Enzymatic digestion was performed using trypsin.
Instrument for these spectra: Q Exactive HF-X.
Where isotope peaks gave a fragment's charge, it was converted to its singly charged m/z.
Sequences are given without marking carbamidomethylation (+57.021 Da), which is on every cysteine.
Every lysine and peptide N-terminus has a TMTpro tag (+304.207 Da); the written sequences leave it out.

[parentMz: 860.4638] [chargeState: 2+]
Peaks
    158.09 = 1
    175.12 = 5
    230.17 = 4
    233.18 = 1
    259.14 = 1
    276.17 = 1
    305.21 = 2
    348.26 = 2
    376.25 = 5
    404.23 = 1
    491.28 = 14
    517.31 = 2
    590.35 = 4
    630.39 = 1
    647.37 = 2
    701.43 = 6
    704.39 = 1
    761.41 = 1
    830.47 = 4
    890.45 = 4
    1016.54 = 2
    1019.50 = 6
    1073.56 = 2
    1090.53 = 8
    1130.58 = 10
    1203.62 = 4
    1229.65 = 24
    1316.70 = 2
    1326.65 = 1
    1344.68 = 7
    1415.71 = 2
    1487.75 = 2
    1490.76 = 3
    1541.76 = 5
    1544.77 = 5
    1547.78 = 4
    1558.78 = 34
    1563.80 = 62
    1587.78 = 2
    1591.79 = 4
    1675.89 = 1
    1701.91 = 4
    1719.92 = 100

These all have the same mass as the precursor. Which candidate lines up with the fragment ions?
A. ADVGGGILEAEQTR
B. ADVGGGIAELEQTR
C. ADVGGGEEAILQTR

The answer is C, ADVGGGEEAILQTR. Matching b and y ions: 15 for A, 15 for B and 23 for C.

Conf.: 99%
Marked peaks: 158.09 y1-NH3, 175.12 y1, 259.14 y2-NH3, 276.17 y2, 305.21 whole tag, 348.26 a1, 376.25 b1, 404.23 y3, 491.28 b2, 517.31 y4, 590.35 b3, 630.39 y5, 647.37 b4, 701.43 y6, 704.39 b5, 761.41 b6, 830.47 y7, 890.45 b7, 1016.54 y9, 1019.50 b8, 1073.56 y10, 1090.53 b9, 1130.58 y11, 1203.62 b10, 1229.65 y12, 1316.70 b11, 1326.65 y13-H2O, 1344.68 y13, 1719.92 precursor